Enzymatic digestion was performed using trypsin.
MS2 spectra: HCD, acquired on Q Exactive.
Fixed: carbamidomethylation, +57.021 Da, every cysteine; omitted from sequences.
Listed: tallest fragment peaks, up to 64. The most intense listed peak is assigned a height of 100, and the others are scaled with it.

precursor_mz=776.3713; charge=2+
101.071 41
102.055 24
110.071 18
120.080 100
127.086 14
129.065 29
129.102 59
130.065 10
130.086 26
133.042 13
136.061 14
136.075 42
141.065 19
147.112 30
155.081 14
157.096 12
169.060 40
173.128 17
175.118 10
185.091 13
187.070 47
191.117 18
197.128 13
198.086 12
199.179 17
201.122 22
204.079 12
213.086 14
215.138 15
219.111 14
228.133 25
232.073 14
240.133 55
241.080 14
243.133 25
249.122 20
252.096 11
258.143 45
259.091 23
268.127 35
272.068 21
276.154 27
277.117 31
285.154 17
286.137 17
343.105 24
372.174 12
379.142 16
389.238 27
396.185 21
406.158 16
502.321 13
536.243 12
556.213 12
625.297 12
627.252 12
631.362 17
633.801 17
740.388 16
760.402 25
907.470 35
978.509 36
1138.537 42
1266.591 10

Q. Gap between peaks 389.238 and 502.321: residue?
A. A residue mass of 113.084, that of leucine or isoleucine (L/I), matches the observed gap of 113.083.

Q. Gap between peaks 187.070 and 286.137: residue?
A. Difference 99.067, in line with valine (V) (residue mass 99.068).

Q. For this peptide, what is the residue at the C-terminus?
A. Lysine [K].

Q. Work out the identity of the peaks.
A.
147.112	y1
276.154	y2
389.238	y3
502.321	y4
631.362	y5
760.402	y6
907.470	y7
978.509	y8
1138.537	y9
1266.591	y10
633.801	y10²⁺
187.070	b2
286.137	b3
129.102	y1-H2O
130.086	y1-NH3
169.060	b2-H2O
268.127	b3-H2O
396.185	b4-H2O
556.213	b5-H2O
627.252	b6-H2O
102.055	a1
258.143	a3
157.096	int(GV)
191.117	int(AF-CO)
204.079	int(CA-CO)
215.138	int(EL-CO)
219.111	int(AF)
228.133	int(VQ)
232.073	int(CA)
241.080	int(EE-H2O)
243.133	int(EL)
249.122	int(FE-CO)
259.091	int(EE)
277.117	int(FE)
285.154	int(GVQ)
372.174	int(EEL)
379.142	int(CAF)
406.158	int(FEE)
101.071	immonium Q
120.080	immonium F
133.042	immonium C(cam)

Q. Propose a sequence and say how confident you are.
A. EGVQCAFEELIEK (99%)

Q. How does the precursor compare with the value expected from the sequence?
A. m/z calculated: 776.3716. Resulting error: -0.4 ppm.

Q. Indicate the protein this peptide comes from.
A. small monomeric GTPase (Bma-rab-18, A0A1I9G785), residues 158 to 170.

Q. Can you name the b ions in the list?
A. b2 and b3.